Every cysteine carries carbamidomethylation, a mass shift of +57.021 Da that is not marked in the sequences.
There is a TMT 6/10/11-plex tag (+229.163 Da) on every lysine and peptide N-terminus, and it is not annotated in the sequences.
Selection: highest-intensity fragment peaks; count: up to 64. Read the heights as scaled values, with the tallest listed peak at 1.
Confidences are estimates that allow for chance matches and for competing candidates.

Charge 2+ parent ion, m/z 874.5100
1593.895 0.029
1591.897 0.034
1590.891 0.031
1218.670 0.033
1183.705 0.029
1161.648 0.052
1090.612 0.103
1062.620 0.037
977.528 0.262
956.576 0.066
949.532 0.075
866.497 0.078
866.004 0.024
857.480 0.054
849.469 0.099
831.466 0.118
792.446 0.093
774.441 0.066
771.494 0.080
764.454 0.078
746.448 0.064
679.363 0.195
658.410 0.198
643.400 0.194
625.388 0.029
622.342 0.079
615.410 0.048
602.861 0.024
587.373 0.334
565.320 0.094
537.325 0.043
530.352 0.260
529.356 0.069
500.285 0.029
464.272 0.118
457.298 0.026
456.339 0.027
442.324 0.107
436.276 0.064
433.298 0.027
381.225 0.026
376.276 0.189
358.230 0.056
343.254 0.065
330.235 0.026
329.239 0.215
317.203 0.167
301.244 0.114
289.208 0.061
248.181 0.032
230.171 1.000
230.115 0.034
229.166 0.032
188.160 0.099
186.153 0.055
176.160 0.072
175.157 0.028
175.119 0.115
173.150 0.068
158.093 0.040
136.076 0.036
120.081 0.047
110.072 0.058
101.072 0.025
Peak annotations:
376.276 → y1
433.298 → y2
530.352 → y3
587.373 → y4
658.410 → y5
771.494 → y6
956.576 → y8
1183.705 → y11
317.203 → b1
464.272 → b2
565.320 → b3
622.342 → b4
679.363 → b5
792.446 → b6
849.469 → b7
977.528 → b8
1090.612 → b9
1161.648 → b10
1218.670 → b11
774.441 → b6-H2O
831.466 → b7-H2O
289.208 → a1
436.276 → a2
537.325 → a3
764.454 → a6
949.532 → a8
1062.620 → a9
866.004 → p-NH3^2
101.072 → immonium Q
120.081 → immonium F
230.171 → intact tag
Rank 1: SFTGGLGQLAGPGK
Chance of being right: 99%
Mass error: +1.2 ppm
Backbone bonds with an ion: 13 of 13
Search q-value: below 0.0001
From protein: TSC22 domain family protein 4 (Tsc22d4, Q9EQN3)
Protein positions: 165-178
Species: Mus musculus
Residues the ladder does not order: none

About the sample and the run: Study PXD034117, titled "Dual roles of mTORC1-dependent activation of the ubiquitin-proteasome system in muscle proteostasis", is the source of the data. Source organism: Mus musculus. Protein cleavage by trypsin. The peptides were measured on Q Exactive HF.